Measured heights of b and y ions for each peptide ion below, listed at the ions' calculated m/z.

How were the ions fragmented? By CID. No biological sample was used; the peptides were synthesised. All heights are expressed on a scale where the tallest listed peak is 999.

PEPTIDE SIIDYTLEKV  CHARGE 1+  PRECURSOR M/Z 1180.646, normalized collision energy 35
375.22 37 y3
429.23 177 b4
488.31 216 y4
589.36 369 y5
592.30 92 b5
693.35 304 b6
752.42 999 y6
806.43 187 b7
867.45 360 y7
935.47 520 b8
980.53 228 y8
1063.57 164 b9
1093.61 6 y9

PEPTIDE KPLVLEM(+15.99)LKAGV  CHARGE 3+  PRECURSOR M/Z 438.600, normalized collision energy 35
170.12 3 b3++
175.11 47 y2
187.62 1 y4++
219.66 2 b4++
226.15 143 b2
244.17 51 y5++
246.14 99 y3
276.20 59 b5++
317.68 971 y6++
339.24 126 b3
340.72 415 b6++
374.24 593 y4
382.20 440 y7++
414.24 715 b7++
438.31 17 b4
438.75 11 y8++
470.78 154 b8++
487.32 999 y5
488.28 376 y9++
534.83 201 b9++
544.82 90 y10++
551.39 658 b5
570.35 266 b10++
593.35 88 y11++
598.86 833 b11++
634.36 773 y6
680.43 432 b6
763.40 89 y7
827.47 59 b7
876.49 8 y8
940.55 16 b8
1068.65 1 b9

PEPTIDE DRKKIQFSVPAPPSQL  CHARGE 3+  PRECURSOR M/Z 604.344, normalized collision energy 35
260.16 14 y2
272.14 2 b2
347.19 5 y3
385.24 4 b6++
400.23 2 b3
444.25 24 y4
458.77 7 b7++
502.29 5 b8++
528.33 4 b4
541.30 250 y5
551.82 121 b9++
612.34 2 y6
635.87 999 b11++
641.41 2 b5
684.39 140 b12++
706.40 4 y13++
709.39 35 y7
732.92 42 b13++
769.47 4 b6
770.45 2 y14++
776.44 137 b14++
808.46 3 y8
840.47 138 b15++
848.50 1 y15++
895.49 1 y9
916.54 1 b7
1003.57 1 b8
1042.56 1 y10
1102.64 2 b9
1170.62 1 y11
1199.69 1 b10
1270.73 1 b11

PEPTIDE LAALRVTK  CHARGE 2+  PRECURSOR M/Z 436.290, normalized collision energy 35
147.11 92 y1
185.13 339 b2
248.16 62 y2
256.17 115 b3
263.18 2 b5++
308.71 13 y5++
312.71 10 b6++
344.23 579 y6++
347.23 58 y3
363.24 22 b7++
369.25 21 b4
379.75 482 y7++
503.33 144 y4
525.35 96 b5
616.41 228 y5
624.42 134 b6
687.45 999 y6
725.47 361 b7
758.49 225 y7

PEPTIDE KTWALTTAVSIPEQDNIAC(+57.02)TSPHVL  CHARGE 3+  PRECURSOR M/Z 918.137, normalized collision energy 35
327.18 1 y6++
351.20 1 b6++
368.23 31 y3
401.73 2 b7++
407.20 2 y7++
416.23 3 b3
437.25 2 b8++
465.28 87 y4
487.27 19 b4
499.26 2 y9++
530.30 13 b10++
552.31 79 y5
556.28 12 y10++
586.84 7 b11++
600.35 42 b5
613.80 4 y11++
635.36 8 b12++
653.36 59 y6
677.82 10 y12++
701.40 16 b6
742.35 4 y13++
763.91 10 b14++
790.87 999 y14++
802.45 30 b7
813.39 137 y7
821.43 25 b15++
847.41 71 y15++
873.48 49 b8
878.45 28 b16++
884.43 251 y8
890.93 120 y16++
934.99 92 b17++
940.46 39 y17++
970.51 36 b18++
972.55 119 b9
975.98 13 y18++
997.51 32 y9
1026.51 27 y19++
1050.53 28 b19++
1059.58 62 b10
1077.03 35 y20++
1101.05 76 b20++
1111.56 38 y10
1133.57 5 y21++
1144.56 96 b21++
1172.67 424 b11
1193.09 2 b22++
1226.58 40 y11
1261.62 14 b23++
1262.13 15 y23++
1269.72 4 b12
1311.16 2 b24++
1312.65 4 y24++
1354.64 12 y12
1398.76 11 b13
1483.68 6 y13
1526.82 3 b14
1580.74 150 y14
1641.85 3 b15
1693.82 2 y15
1755.89 1 b16
1780.85 3 y16
1868.98 1 b17
1879.92 1 y17
1940.01 1 b18
1950.96 1 y18

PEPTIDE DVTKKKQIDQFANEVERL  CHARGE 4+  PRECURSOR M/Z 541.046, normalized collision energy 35
191.45 5 b5+++
209.13 5 y3++
215.10 81 b2
234.15 6 b6+++
258.66 97 y4++
276.84 12 b7+++
288.20 61 y2
314.53 16 b8+++
316.15 12 b3
323.18 33 y5++
380.20 239 y6++
395.56 10 b10+++
415.72 23 y7++
417.25 999 y3
444.25 52 b4
444.58 52 b11+++
468.26 500 b12+++
471.29 28 b8++
489.26 25 y8++
506.28 493 b13+++
516.31 599 y4
530.61 11 y13+++
553.29 7 y9++
572.34 10 b5
573.31 148 y14+++
582.31 370 b15+++
592.84 50 b10++
645.36 178 y5
649.69 25 y16+++
666.37 183 b11++
667.34 52 y11++
677.36 108 b17+++
682.72 11 y17+++
700.44 18 b6
701.89 761 b12++
731.37 19 y12++
758.91 175 b13++
759.40 500 y6
795.42 5 y13++
823.43 539 b14++
828.49 8 b7
830.44 13 y7
859.47 25 y14++
872.97 7 b15++
923.51 1 y15++
937.49 1 b16++
941.58 2 b8
977.51 1 y8
1015.54 1 b17++
1023.57 1 y17++
1056.60 4 b9
1184.66 1 b10

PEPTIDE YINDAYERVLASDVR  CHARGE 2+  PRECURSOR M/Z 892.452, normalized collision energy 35
274.19 297 y2
277.15 3 b2
380.22 1 y7++
389.21 3 y3
391.20 1 b3
458.27 15 y8++
476.25 8 y4
506.22 4 b4
513.24 2 b8++
547.28 15 y5
562.77 1 b9++
577.26 3 b5
604.33 5 y10++
619.31 1 b10++
639.84 314 y11++
654.83 2 b11++
660.37 26 y6
697.36 8 y12++
740.33 3 b6
754.38 9 y13++
755.86 4 b13++
759.44 32 y7
805.40 1 b14++
810.92 5 y14++
869.37 9 b7
915.54 30 y8
1025.47 19 b8
1044.58 1 y9
1124.54 15 b9
1207.64 1 y10
1237.62 30 b10
1278.68 2 y11
1308.66 21 b11
1393.71 1 y12
1395.69 10 b12
1510.72 999 b13
1609.79 35 b14

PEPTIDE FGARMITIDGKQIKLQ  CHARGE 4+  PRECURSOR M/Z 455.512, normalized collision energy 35
147.08 10 y1
194.63 1 y3++
205.10 21 b2
251.17 4 y4++
253.17 3 y6+++
260.16 11 y2
272.18 1 y7+++
276.13 3 b3
282.14 6 b5++
310.52 3 y8+++
315.20 26 y5++
338.68 45 b6++
348.21 21 y9+++
379.25 5 y6++
381.90 42 y10+++
388.26 20 y3
389.21 45 b7++
397.55 9 b11+++
407.76 315 y7++
419.59 7 y11+++
432.24 33 b4
440.24 12 b12+++
445.75 16 b8++
463.27 2 y12+++
465.27 64 y8++
501.34 45 y4
503.26 184 b9++
515.30 32 y13+++
520.63 4 b14+++
521.82 131 y9++
531.77 5 b10++
538.98 1 y14+++
558.32 999 b15+++
563.28 29 b5
572.34 342 y10++
595.82 14 b11++
628.88 12 y11++
629.40 63 y5
659.85 9 b12++
676.36 56 b6
694.40 6 y12++
716.39 5 b13++
757.49 2 y6
772.45 2 y13++
777.41 32 b7
780.44 5 b14++
814.51 2 y7
836.98 1 b15++
890.49 9 b8
929.54 3 y8
1005.52 6 b9
1062.54 5 b10
1143.67 1 y10
1190.64 1 b11

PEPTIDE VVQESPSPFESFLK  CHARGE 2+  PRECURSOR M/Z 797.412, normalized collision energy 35
260.20 5 y2
327.20 71 b3
407.27 12 y3
434.23 1 y7++
456.25 77 b4
477.75 1 y8++
494.30 65 y4
526.28 75 y9++
543.28 207 b5
569.79 22 y10++
623.34 30 y5
634.31 1 y11++
640.33 17 b6
698.34 408 y12++
727.36 84 b7
747.88 50 y13++
770.41 10 y6
824.41 1 b8
867.46 249 y7
954.49 55 y8
971.48 14 b9
1051.55 999 y9
1100.53 45 b10
1138.58 364 y10
1187.56 15 b11
1267.62 192 y11
1334.63 14 b12
1395.68 36 y12
1447.71 46 b13

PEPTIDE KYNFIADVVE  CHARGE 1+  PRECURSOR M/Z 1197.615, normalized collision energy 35
346.20 2 y3
406.21 9 b3
461.22 2 y4
532.26 3 y5
553.28 25 b4
645.35 14 y6
666.36 129 b5
737.40 161 b6
792.41 12 y7
852.43 353 b7
906.46 36 y8
951.49 838 b8
1050.56 999 b9
1069.52 10 y9